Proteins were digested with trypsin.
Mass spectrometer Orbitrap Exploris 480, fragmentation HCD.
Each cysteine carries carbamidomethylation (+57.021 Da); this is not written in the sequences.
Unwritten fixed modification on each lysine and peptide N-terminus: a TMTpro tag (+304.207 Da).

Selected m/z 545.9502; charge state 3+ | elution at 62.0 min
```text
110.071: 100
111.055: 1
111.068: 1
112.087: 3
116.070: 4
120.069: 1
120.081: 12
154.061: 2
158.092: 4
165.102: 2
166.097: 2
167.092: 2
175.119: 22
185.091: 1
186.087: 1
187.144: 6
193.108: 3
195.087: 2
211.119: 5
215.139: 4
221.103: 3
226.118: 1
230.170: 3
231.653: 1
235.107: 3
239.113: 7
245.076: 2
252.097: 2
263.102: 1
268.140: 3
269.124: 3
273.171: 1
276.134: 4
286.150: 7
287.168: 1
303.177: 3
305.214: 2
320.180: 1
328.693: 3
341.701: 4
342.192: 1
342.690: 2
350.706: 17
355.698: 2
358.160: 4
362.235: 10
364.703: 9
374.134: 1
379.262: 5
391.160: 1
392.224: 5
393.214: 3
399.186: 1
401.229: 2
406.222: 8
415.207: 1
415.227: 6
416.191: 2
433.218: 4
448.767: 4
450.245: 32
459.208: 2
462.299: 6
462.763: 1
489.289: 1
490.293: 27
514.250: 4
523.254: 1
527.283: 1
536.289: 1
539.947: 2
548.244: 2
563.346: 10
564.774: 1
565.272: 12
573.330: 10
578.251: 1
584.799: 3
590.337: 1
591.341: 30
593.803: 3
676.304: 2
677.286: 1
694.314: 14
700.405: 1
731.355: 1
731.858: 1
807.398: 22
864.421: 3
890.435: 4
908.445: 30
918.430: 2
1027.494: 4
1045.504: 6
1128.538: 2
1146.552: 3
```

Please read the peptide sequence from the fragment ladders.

The neutral mass is 1634.829 Da for the 3+ precursor at m/z 545.9502.

y series | from C-terminus | start H2O + H+ (19.018):
y1 175.119: +156.101 = R
y2 303.177: +128.058 = Q
y3 450.245: +147.068 = F
y4 565.272: +115.027 = D
y5 694.314: +129.042 = E
y6 807.398: +113.084 = L/I
y7 908.445: +101.047 = T
y8 1045.504: +137.059 = H
y9 1146.552: +101.048 = T
Gap between the last y ion and the whole peptide (MH+): 489.28 = maybe A + N, or G + Q, after taking off the terminal +304.21; order not shown

Here is the b series, read from the N-terminus and starting from a proton (1.007):
b1 362.235: +361.228 = G with the terminal +304.21
b2 490.293: +128.058 = Q
b3 591.341: +101.048 = T

The peptide comes out as GQTHTLEDFQR, calculated mass 1634.834 Da. Caveat: nothing in these steps tells L from I.

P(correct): 99%
Explained peaks: 110.071 -> imm. H | 112.087 -> imm. R-17 | 120.081 -> imm. F | 158.092 -> y1-17 | 175.119 -> y1 | 187.144 -> internal TL-28 | 211.119 -> internal TH-28 | 215.139 -> internal TL | 221.103 -> internal TH-18 | 235.107 -> internal DF-28 | 239.113 -> internal TH | 245.076 -> internal ED | 263.102 -> internal DF | 276.134 -> internal FQ | 286.150 -> y2-17 | 303.177 -> y2 | 305.214 -> intact tag | 355.698 -> b4-18^2 | 358.160 -> internal LED | 362.235 -> b1 | 364.703 -> b4^2 | 391.160 -> internal DFQ | 406.222 -> b5-18^2 | 415.227 -> b5^2 | 433.218 -> y3-17 | 450.245 -> y3 | 459.208 -> internal TLED | 462.299 -> a2 | 462.763 -> b6-18^2 | 490.293 -> b2 | 514.250 -> y8-18^2 | 523.254 -> y8^2 | 527.283 -> b7-18^2 | 536.289 -> b7^2 | 539.947 -> prec-18^3 | 548.244 -> y4-17 | 563.346 -> a3 | 564.774 -> y9-18^2 | 565.272 -> y4 | 573.330 -> b3-18 | 584.799 -> b8-18^2 | 591.341 -> b3 | 593.803 -> b8^2 | 676.304 -> y5-18 | 677.286 -> y5-17 | 694.314 -> y5 | 807.398 -> y6 | 890.435 -> y7-18 | 908.445 -> y7 | 1027.494 -> y8-18 | 1045.504 -> y8 | 1128.538 -> y9-18 | 1146.552 -> y9